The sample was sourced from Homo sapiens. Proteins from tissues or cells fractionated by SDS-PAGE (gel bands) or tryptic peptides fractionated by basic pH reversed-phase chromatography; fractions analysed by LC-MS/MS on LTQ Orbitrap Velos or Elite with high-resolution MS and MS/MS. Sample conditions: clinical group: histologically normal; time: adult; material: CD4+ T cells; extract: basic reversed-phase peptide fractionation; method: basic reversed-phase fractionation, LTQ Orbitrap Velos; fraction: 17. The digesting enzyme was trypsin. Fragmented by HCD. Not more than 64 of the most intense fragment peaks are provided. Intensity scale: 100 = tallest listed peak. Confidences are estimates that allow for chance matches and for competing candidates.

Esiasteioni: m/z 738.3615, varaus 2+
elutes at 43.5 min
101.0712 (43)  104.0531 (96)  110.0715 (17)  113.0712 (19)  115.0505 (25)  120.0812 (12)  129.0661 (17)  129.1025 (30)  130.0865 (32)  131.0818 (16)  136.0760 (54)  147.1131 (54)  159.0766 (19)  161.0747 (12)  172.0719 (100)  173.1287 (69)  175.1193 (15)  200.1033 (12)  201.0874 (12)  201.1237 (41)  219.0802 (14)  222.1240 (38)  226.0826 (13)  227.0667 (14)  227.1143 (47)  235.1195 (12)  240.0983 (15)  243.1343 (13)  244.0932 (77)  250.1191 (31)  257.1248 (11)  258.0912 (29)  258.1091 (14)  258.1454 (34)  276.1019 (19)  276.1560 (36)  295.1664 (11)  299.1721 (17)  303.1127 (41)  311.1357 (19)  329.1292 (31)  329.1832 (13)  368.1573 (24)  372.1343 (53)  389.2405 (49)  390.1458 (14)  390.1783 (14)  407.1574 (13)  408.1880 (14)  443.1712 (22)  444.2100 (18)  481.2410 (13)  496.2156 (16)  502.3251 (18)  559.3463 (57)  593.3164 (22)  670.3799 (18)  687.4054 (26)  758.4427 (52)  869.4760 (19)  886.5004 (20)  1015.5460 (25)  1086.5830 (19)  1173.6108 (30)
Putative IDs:
  [Carbamyl]-AGMSAEQAQGLLEK, 99%
Mods: carbamylation on the N-terminus; Formula: C60H102N18O23S; Calculated mass: 1474.7086 Da; Mass error: -0.1 ppm; Source protein: Glutathione S-transferase kappa 1 (GSTK1, Q9Y2Q3); Residues: 145-158
Explained peaks: imm Q = 101.0712 | imm M = 104.0531 | b1 = 115.0505 | y1-H2O = 129.1025 | y1-NH3 = 130.0865 | SA-CO internal = 131.0818 | y1 = 147.1131 | SA internal = 159.0766 | b2 = 172.0719 | QA internal = 200.1033 | AE internal = 201.0874 | MS internal = 219.0802 | EQ-H2O internal = 240.0983 | LE internal = 243.1343 | AQG internal = 257.1248 | GMS-H2O internal = 258.0912 | EQ internal = 258.1091 | y2-H2O = 258.1454 | GMS internal = 276.1019 | y2 = 276.1560 | QGL internal = 299.1721 | b3 = 303.1127 | b4-H2O = 372.1343 | y3 = 389.2405 | b4 = 390.1458 | b5-H2O = 443.1712 | y4 = 502.3251 | y5 = 559.3463 | y6-NH3 = 670.3799 | y6 = 687.4054 | y7 = 758.4427 | y8-NH3 = 869.4760 | y8 = 886.5004 | y9 = 1015.5460 | y10 = 1086.5830 | y11 = 1173.6108